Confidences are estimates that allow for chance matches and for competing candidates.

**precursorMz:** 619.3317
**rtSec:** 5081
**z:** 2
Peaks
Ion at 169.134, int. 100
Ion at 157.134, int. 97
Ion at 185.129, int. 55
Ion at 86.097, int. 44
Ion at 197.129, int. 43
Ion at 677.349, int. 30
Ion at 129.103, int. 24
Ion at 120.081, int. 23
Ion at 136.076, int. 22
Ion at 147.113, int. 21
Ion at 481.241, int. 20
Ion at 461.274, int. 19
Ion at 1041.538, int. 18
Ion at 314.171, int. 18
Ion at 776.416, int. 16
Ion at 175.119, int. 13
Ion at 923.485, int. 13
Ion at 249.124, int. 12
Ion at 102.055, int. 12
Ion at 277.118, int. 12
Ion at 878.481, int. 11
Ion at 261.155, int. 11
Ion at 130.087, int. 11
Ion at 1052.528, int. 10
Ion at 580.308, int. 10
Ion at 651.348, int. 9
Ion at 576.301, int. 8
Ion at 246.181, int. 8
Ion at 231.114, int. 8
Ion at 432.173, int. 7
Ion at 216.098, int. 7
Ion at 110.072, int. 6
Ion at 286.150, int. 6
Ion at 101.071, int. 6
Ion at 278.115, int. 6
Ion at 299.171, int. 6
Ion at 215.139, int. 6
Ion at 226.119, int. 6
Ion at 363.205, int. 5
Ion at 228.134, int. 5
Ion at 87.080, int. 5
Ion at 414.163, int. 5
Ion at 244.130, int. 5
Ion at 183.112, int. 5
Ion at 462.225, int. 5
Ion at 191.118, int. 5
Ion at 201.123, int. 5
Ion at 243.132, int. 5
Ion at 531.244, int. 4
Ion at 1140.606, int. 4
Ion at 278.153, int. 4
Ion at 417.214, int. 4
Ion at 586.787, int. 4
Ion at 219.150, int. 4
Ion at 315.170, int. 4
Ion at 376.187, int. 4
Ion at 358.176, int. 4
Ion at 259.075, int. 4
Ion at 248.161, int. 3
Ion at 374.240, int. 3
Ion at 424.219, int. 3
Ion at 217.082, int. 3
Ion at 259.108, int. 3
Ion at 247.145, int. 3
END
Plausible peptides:
1. PVYGGLAVGYNK: very high, 99%
Calculated monoisotopic mass: 1236.6503 Da
Error: -1.2 ppm
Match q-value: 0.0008
Order not fixed by the main ion series: G5-L6
Assigned peaks: {"169.134": "a(2)", "86.097": "imm(L/I)", "197.129": "b(2)", "129.103": "y(1)-H2O", "136.076": "imm(Y)", "147.113": "y(1)", "481.241": "y(4)", "1041.538": "y(10)", "878.481": "y(9)", "261.155": "y(2)", "130.087": "y(1)-NH3", "580.308": "y(5)", "651.348": "y(6)", "278.115": "internal YGG", "299.171": "internal GGLA", "228.134": "internal GGL", "244.130": "y(2)-NH3", "1140.606": "y(11)", "417.214": "b(4)", "424.219": "y(3)"}
Likely also present: AIEFVTDSQVK, charge 2, m/z 618.83; its peaks: b(2) 185.129, y(2) 246.181, b(3) 314.171, y(3) 374.240, y(4) 461.274, y(5) 576.301, y(6) 677.349, y(7) 776.416, y(8) 923.485, y(9) 1052.528

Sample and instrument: The study covers Caenorhabditis elegans and Homo sapiens. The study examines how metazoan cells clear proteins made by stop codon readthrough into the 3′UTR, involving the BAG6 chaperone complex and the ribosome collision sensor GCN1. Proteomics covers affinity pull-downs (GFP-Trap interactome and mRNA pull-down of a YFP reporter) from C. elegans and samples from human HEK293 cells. The protease used was trypsin. MS2 spectra: HCD, acquired on Q Exactive HF.